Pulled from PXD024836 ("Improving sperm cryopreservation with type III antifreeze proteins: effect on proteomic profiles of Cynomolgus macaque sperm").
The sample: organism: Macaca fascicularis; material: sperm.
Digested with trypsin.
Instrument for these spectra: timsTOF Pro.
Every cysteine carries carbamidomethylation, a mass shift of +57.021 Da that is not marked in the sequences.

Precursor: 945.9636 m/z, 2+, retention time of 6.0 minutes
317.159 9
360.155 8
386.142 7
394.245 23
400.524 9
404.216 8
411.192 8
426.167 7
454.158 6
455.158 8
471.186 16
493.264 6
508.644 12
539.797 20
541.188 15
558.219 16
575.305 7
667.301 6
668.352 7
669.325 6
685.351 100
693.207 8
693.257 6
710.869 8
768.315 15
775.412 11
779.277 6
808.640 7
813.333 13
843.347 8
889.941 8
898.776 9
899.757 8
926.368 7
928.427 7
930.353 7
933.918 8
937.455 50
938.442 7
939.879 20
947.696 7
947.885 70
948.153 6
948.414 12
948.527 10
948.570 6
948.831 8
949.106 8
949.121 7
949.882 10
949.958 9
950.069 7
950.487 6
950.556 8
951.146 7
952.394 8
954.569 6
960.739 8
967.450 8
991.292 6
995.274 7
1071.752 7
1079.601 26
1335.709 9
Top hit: NNNQSPSAPPAKPPSTQR
How sure: 60%
Measured neutral mass: 1889.913 Da
Fragment matches: 404.22 y3; 454.16 b4-NH3; 471.19 b4; 539.80 y10 2+; 541.19 b5-NH3; 558.22 b5; 685.35 y6; 710.87 y14 2+; 813.33 b8; 937.46 parent-NH3 2+